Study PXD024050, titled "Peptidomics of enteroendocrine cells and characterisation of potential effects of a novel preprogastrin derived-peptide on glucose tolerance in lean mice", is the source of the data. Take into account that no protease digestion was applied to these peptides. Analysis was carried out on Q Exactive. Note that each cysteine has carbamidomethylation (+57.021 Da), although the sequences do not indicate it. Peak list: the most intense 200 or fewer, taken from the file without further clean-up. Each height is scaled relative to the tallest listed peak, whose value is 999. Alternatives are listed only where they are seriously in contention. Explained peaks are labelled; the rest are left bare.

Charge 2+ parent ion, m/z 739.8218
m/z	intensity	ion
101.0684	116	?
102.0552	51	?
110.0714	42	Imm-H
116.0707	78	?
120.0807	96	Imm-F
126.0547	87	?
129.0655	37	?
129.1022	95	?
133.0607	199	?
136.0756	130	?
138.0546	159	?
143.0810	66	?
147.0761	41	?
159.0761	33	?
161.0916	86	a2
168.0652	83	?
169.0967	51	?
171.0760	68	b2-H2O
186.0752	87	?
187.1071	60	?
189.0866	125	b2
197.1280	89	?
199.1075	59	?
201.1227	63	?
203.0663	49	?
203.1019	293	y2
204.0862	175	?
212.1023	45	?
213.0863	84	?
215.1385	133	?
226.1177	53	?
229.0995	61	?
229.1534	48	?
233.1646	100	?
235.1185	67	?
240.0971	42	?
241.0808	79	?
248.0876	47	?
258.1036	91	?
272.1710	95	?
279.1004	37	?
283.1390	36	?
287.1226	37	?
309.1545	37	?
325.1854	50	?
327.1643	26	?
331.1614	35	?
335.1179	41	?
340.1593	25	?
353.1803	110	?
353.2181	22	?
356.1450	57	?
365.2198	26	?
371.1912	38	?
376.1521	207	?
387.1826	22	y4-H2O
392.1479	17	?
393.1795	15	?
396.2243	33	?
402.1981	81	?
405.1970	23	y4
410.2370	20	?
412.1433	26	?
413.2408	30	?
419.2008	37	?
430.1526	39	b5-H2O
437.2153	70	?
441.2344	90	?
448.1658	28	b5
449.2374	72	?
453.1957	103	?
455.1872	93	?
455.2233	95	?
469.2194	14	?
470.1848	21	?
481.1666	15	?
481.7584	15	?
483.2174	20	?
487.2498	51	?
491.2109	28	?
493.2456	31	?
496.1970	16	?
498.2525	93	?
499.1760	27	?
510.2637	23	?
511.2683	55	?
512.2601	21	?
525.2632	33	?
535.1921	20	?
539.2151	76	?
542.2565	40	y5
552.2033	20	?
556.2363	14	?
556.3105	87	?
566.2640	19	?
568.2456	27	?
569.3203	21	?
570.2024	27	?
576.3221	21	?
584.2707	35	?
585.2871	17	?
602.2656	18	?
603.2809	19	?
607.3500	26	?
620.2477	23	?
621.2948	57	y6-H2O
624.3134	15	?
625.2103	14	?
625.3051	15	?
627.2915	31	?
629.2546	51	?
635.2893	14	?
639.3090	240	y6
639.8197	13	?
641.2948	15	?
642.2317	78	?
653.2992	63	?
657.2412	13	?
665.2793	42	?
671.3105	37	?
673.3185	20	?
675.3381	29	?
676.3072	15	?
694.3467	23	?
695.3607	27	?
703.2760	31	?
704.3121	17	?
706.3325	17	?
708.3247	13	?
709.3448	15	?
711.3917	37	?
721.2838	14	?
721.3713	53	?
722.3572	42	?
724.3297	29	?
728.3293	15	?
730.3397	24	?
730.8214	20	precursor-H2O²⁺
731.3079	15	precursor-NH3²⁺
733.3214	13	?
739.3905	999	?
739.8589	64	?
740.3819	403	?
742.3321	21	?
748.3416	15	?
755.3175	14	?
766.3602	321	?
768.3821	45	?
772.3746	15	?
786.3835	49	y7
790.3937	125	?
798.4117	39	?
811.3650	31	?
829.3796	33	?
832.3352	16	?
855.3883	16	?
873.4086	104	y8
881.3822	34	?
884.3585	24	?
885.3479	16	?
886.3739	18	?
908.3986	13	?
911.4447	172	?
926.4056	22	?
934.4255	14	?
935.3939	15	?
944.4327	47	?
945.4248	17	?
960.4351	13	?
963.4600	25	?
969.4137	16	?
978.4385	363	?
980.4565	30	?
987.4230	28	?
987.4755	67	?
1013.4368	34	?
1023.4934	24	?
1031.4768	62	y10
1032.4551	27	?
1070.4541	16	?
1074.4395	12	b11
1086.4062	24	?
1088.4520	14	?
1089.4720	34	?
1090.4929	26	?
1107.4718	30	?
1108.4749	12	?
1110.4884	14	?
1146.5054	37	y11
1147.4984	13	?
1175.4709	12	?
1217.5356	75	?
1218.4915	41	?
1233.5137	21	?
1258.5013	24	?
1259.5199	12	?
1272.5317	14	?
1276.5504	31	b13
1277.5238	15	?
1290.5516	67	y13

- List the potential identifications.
  STGSDSASFPHTTPS (99%)